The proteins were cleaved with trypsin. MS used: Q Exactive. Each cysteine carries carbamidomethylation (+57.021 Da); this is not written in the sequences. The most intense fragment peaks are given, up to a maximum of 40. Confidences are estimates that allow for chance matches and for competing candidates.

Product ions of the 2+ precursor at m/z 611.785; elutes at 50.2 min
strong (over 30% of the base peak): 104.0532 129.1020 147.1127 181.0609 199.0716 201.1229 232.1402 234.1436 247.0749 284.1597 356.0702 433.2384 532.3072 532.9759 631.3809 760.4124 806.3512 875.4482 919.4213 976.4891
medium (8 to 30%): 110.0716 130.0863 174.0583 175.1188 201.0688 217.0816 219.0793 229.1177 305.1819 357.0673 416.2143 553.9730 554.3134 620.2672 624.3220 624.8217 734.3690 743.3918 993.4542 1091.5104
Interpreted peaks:
104.0532	M immonium
129.1020	y1-H2O
130.0863	y1-NH3
147.1127	y1
219.0793	a2
234.1436	y2
247.0749	b2
305.1819	y3
416.2143	y4-NH3
433.2384	y4
532.3072	y5
631.3809	y6
743.3918	y7-NH3
760.4124	y7
875.4482	y8
976.4891	y9
1091.5104	y10
ID: MDTDEVVQASK
Probability: 99%
Modified residues: none
Formula: C49H83N13O21S
Theoretical neutral mass: 1221.5547 Da
Explained intensity: 46%
Measured neutral mass: 1221.555 Da
Order not fixed by the main ion series: none